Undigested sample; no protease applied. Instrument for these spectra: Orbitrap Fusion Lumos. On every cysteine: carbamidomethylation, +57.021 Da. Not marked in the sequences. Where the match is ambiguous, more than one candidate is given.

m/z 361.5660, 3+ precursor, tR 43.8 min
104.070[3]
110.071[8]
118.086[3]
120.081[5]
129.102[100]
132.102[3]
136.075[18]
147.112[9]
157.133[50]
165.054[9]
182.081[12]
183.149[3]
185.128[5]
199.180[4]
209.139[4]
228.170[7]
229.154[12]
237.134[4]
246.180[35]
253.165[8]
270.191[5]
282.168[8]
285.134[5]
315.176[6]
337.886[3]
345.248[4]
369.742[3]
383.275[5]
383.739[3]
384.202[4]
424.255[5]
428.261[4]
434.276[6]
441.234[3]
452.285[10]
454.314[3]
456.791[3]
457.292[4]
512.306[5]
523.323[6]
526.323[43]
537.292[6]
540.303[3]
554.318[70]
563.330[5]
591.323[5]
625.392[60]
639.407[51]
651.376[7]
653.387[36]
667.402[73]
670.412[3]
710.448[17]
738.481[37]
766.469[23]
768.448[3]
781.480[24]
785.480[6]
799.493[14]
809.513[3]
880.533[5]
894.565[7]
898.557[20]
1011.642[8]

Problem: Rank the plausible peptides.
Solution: ALIRFHVKV - 99%

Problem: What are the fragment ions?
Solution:
110.071: imm H
118.086: y1
120.081: imm F
157.133: a2
185.128: b2
228.170: y2-H2O
229.154: y2-NH3
246.180: y2
337.886: y8^3
345.248: y3
454.314: b4
768.448: y6-NH3
785.480: y6
898.557: y7
1011.642: y8